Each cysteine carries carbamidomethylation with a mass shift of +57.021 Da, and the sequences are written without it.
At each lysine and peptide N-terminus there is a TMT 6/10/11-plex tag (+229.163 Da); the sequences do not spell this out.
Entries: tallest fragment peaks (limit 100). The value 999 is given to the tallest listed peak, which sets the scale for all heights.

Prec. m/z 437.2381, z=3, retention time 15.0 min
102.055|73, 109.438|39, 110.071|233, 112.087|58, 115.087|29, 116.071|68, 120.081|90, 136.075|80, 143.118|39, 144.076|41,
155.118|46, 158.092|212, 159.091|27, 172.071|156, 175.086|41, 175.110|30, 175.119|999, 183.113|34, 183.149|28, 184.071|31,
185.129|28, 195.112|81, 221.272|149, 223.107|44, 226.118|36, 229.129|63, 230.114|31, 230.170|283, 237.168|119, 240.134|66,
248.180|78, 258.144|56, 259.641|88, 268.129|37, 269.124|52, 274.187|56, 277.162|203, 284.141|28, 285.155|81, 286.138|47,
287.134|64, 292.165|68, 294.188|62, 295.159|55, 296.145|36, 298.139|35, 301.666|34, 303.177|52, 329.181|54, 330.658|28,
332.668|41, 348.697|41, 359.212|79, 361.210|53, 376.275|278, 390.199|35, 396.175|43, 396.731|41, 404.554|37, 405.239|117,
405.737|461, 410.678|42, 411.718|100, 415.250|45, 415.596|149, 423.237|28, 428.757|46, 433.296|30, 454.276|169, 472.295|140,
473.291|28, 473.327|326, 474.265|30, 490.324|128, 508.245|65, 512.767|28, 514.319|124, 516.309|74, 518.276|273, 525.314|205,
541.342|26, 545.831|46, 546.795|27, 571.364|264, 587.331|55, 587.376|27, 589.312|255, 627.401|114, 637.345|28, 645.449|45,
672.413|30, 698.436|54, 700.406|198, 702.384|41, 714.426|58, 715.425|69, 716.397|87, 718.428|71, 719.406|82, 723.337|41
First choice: MM(ox)TNNPK, 85%
Modified residues: oxidation on M2
Precursor mass error: -0.8 ppm
Source protein: Riboflavin biosynthesis protein RibBA (ribBA, A0A6M4X8P4)
Residues: 351-357
Residues the ladder does not order: T3-N4
Fragment assignments:
m/z 376.275: y1
m/z 473.327: y2
m/z 237.168: y2++
m/z 587.376: y3
m/z 294.188: y3++
m/z 361.210: b1
m/z 508.245: b2
m/z 723.337: b4
m/z 230.170: tag ion

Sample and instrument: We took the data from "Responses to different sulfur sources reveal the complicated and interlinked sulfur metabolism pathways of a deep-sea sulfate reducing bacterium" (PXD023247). organism=Oceanidesulfovibrio marinus. Proteins were cut into peptides with trypsin. MS/MS on Q Exactive Plus, fragmentation by HCD.